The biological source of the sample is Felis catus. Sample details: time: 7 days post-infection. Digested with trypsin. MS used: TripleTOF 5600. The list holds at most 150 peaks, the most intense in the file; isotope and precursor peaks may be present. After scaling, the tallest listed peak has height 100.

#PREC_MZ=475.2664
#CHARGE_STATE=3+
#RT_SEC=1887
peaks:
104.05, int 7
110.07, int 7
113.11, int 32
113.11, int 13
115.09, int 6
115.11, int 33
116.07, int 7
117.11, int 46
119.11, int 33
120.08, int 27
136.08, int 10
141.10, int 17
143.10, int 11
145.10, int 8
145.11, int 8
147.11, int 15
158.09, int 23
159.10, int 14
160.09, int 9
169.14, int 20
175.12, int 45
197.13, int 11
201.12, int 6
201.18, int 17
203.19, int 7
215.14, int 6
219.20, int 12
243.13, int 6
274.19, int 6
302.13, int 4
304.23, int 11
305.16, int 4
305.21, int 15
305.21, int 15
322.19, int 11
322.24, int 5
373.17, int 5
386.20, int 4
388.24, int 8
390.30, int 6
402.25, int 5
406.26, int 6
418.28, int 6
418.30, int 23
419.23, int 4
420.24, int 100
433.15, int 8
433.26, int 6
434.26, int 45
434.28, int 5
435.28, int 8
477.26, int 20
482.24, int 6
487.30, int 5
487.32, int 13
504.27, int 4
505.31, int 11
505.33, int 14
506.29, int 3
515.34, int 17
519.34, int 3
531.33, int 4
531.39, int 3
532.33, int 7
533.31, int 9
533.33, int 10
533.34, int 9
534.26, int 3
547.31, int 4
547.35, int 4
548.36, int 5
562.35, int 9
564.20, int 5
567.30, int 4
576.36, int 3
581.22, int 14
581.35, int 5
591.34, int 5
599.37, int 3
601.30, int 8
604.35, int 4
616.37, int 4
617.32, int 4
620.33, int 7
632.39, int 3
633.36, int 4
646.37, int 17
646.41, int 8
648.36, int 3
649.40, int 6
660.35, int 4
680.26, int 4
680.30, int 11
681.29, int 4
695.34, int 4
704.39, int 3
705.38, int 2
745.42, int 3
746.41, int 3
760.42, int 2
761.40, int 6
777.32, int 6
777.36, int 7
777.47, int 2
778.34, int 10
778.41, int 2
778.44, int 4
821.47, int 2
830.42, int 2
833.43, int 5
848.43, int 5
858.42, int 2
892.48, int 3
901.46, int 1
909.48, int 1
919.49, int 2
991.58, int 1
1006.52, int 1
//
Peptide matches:
#1 [+304.2054]-LSASDMLQVR [99%]
Modified residues: an iTRAQ 8-plex tag on the N-terminus; Formula: C53[13C]7H106N17[15N]O19S; Theoretical neutral mass: 1422.7808 Da; Bonds covered: 9 of 9; From protein: WD repeat-containing protein 48 (WDR48, A0ABI7WWR5); Position in protein: 617-626; Taxon: Felis catus; Order not fixed by the main ion series: none
Peak labels: 117.11 is reporter ion, 175.12 is y(1), 115.11 is reporter ion, 119.11 is reporter ion, 113.11 is reporter ion, 418.30 is b(1), 158.09 is y(1)-17, 515.34 is y(4), 646.37 is y(5), 505.33 is b(2), 487.32 is b(2)-18, 113.11 is reporter ion, 104.05 is M immonium, 274.19 is y(2), 390.30 is a(1), 761.40 is y(6), 402.25 is y(3), 848.43 is y(7), 576.36 is b(3), 778.41 is b(5), 760.42 is b(5)-18, 830.42 is y(7)-18, 901.46 is y(8)-18, 909.48 is b(6)